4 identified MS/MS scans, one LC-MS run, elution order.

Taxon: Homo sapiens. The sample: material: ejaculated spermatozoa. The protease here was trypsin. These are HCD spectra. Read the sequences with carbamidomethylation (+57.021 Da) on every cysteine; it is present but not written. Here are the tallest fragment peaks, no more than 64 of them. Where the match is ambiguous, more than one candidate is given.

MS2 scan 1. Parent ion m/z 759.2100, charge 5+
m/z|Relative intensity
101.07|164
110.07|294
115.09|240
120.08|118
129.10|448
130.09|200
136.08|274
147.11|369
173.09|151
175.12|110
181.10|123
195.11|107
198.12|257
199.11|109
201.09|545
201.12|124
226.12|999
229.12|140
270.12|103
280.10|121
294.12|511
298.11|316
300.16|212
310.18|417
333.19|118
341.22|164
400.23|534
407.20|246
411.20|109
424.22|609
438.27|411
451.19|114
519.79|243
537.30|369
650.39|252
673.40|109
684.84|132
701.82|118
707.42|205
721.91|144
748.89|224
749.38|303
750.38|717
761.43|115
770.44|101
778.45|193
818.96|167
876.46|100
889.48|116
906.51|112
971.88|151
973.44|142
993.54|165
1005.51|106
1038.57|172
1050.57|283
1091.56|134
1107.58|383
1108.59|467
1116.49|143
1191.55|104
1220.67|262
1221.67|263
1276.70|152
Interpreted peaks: y1 +K (147.11); y3 +PP (341.22); y4 +P (438.27); y7 +PAT (707.42); y10 +PPH (1038.57); y10^2 (519.79); y14^2 (721.91); y15^2 +P (770.44); y16^2 +P (818.96); b2 +AE (201.09); b3 +V (300.16); y1-H2O (129.10); y1-NH3 (130.09); y15-H2O^2 (761.43); a2 (173.09); Q immonium (101.07); H immonium (110.07)
Likeliest peptide: AEVEPQPQPEPTPVREEIKPPPPPLPPHPATPPPK selected as M+1 - strong, 90%
Neutral mass: 3791.014 Da (M+1 peak)

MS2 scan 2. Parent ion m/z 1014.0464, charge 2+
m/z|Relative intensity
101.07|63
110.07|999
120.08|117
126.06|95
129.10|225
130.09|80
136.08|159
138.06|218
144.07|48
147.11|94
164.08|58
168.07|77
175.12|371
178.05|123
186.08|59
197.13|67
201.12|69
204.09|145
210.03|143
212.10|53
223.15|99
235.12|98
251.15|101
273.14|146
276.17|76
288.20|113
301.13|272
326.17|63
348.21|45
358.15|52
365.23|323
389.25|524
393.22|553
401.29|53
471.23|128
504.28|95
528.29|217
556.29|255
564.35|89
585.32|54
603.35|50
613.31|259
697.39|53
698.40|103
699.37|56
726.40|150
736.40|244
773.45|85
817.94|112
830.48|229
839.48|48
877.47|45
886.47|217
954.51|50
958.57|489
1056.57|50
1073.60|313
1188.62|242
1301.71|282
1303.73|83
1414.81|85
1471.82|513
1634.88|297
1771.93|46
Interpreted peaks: y1 +R (175.12); y2 +T (276.17); y3 +I (389.25); y4 +D (504.28); y5 +V (603.35); y7 +GL (773.45); y8 +G (830.48); y9 +K (958.57); y10 +D (1073.60); y11 +D (1188.62); y12 +L (1301.71); y13 +I (1414.81); y14 +G (1471.82); y15 +Y (1634.88); y15^2 (817.94); y16 +H (1771.93); y16^2 (886.47); b4 (393.22); b5 +Y (556.29); b6 +G (613.31); b7 +I (726.40); b8 +L (839.48); b9 +D (954.51); y10-NH3 (1056.57); y10-H2O^2 (528.29); y16-H2O^2 (877.47); a4 (365.23); a7 (698.40); int(IH-CO) (223.15); int(IH) (251.15); int(HY-CO) (273.14); int(HY) (301.13); int(HYG) (358.15); int(IHYG) (471.23); H immonium (110.07); Y immonium (136.08)
Likeliest peptide: AAIHYGILDDKGGLVDITR - very strong, 99%
Neutral mass: 2026.078 Da

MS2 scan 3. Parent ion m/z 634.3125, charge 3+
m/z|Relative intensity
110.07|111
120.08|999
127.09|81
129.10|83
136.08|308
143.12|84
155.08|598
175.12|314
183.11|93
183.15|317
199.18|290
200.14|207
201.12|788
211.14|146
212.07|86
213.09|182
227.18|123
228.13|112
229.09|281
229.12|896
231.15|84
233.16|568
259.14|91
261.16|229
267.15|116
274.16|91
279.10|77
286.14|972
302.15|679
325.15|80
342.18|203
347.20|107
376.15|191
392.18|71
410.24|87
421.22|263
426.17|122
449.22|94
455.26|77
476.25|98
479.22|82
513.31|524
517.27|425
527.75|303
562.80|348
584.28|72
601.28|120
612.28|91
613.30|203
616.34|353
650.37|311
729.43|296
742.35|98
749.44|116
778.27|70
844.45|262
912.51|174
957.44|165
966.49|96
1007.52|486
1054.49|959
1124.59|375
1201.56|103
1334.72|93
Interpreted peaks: y1 +R (175.12); y3 +AT (347.20); y4 +E (476.25); y5 +H (613.30); y6 +E (742.35); y8 +SQ (957.44); y8^2 (479.22); y9 +P (1054.49); y9^2 (527.75); y10 +F (1201.56); y10^2 (601.28); b2 +DL (229.12); b3 +G (286.14); a2 (201.12); int(PGF) (302.15); int(PGFF) (449.22); H immonium (110.07); F immonium (120.08)
Likeliest peptide: DLGLPGFFPSQEHEATR - very strong, 99%
Neutral mass: 1899.916 Da

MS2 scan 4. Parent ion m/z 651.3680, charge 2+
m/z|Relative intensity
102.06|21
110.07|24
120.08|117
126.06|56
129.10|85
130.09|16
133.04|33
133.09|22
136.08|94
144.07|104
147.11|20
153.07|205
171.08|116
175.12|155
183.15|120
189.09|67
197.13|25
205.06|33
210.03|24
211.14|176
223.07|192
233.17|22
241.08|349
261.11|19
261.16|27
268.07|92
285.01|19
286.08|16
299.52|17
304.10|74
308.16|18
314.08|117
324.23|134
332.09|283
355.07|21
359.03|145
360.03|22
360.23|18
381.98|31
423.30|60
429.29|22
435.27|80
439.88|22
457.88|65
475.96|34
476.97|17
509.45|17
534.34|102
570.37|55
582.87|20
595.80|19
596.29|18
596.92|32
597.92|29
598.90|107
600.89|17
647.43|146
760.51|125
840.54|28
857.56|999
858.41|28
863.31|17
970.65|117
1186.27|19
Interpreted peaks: y1 +R (175.12); y3 +FL (435.27); y4 +V (534.34); y5 +I (647.43); y6 +L (760.51); y7 +P (857.56); y7^2 (429.29); y8 +L (970.65); b2 +(+42.01)-EC (332.09); y7-NH3 (840.54); b2-H2O (314.08); a1 (144.07); a2 (304.10); int(LP-CO) (183.15); int(LP) (211.14); int(FL-CO) (233.17); int(FL) (261.16); int(LPL) (324.23); int(PLIV) (423.30); int(PLIVF) (570.37); E immonium (102.06); F immonium (120.08); C(cam) immonium (133.04)
Likeliest peptide: (+42.01)-ECLPLIVFLR - very strong, 99%
Neutral mass: 1300.721 Da